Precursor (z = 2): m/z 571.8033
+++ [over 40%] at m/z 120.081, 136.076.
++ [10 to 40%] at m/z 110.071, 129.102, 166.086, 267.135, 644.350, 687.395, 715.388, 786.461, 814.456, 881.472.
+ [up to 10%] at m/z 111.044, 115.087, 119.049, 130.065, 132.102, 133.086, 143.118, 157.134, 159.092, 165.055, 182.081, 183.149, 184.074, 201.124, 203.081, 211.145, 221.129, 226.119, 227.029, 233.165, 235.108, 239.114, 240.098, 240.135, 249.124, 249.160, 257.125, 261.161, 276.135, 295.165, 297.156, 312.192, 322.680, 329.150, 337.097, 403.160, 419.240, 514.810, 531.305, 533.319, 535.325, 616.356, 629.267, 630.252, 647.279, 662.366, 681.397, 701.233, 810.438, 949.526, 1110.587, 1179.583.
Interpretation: RVYPQAVYF (98%)
Modifications: none | Elemental formula: C56H79N13O13 | Theoretical neutral mass: 1141.5920 Da | Precursor error: +0.0 ppm | Explained intensity: 55% | Protein match: Transformation/transcription domain-associated protein (TRRAP, Q9Y4A5) | Protein's organism: Homo sapiens | Residues the ladder does not order: R1-Y3, P4-Q5
Peak labels: immonium F 120.081, immonium Y 136.076, y1 166.086, internal-PQ 226.119, internal-PQA 297.156, b5²⁺ 322.680, y2 329.150, b3 419.240, a5 616.356, b5 644.350, a6 687.395, b6 715.388, a7 786.461, b7 814.456

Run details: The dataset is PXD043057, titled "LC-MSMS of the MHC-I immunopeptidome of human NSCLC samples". Sample source (organism): Homo sapiens. Digestion protocol: none (no protease). Spectra from orbitrap.